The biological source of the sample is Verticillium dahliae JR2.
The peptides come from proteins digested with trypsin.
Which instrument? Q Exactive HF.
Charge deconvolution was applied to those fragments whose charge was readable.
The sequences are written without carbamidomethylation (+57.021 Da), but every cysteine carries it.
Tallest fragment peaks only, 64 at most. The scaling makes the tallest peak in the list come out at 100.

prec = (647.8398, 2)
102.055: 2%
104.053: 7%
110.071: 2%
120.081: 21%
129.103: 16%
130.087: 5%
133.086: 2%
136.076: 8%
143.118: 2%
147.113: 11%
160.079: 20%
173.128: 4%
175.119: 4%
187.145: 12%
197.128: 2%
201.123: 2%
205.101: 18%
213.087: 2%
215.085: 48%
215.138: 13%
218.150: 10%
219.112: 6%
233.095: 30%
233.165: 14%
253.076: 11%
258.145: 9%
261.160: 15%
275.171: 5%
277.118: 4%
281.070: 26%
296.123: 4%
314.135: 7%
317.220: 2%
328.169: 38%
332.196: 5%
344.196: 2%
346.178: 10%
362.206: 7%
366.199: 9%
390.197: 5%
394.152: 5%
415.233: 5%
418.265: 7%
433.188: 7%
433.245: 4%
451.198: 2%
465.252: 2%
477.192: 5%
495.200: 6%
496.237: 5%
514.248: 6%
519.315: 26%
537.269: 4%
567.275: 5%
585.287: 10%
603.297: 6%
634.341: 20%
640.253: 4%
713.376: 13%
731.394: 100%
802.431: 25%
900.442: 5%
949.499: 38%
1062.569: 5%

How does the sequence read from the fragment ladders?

Precursor m/z = 647.8398, charge = 2+, neutral mass = 1293.665 Da.

y-ion ladder, read starting at the C-terminus, from H2O plus a proton (19.018):
y1 147.113: +128.095 = K
y2 218.150: +71.037 = A
y3 317.220: +99.070 = V
y4 418.265: +101.045 = T
y5 519.315: +101.050 = T
y6 634.341: +115.026 = perhaps D
y7 731.394: +97.053 = P
y8 802.431: +71.037 = A
y9 949.499: +147.068 = F
From the final y ion to the full peptide (MH+): 345.17 = residues not identified by this step

Stepping through the b ions from the N-terminus, beginning from a proton (1.007):
b2 233.095: +232.088 = perhaps M + T (order unknown)
b3 346.178: +113.083 = L/I

What the steps support is [gap 232.088]LFAP[gap 115.026]TTVAK; they leave the rest open. Mass does not tell L from I, so L stands for either.

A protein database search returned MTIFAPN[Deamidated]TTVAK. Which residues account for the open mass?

MT weighs 232.088, for the gap of 232.088.
N[Deamidated] weighs 115.027, for the gap of 115.026.
The whole peptide comes to 1293.664 Da, against 1293.665 measured.

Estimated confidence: 99%
Fragment matches: imm. M = 104.053, imm. F = 120.081, y1-H2O = 129.103, y1-NH3 = 130.087, y1 = 147.113, TI-CO internal = 187.145, TI-H2O internal = 197.128, y2-NH3 = 201.123, a2 = 205.101, PN[Deamidated] internal = 213.087, b2-H2O = 215.085, TI internal = 215.138, y2 = 218.150, FA internal = 219.112, b2 = 233.095, IF-CO internal = 233.165, IF internal = 261.160, PN[Deamidated]T-H2O internal = 296.123, PN[Deamidated]T internal = 314.135, y3 = 317.220, b3-H2O = 328.169, IFA internal = 332.196, TIF-H2O internal = 344.196, b3 = 346.178, TIF internal = 362.206, y7(2+) = 366.199, y4 = 418.265, TIFA internal = 433.245, PN[Deamidated]TTV internal = 514.248, y5 = 519.315, PN[Deamidated]TTVA internal = 585.287, y6 = 634.341, y7-H2O = 713.376, y7 = 731.394, y8 = 802.431, y9 = 949.499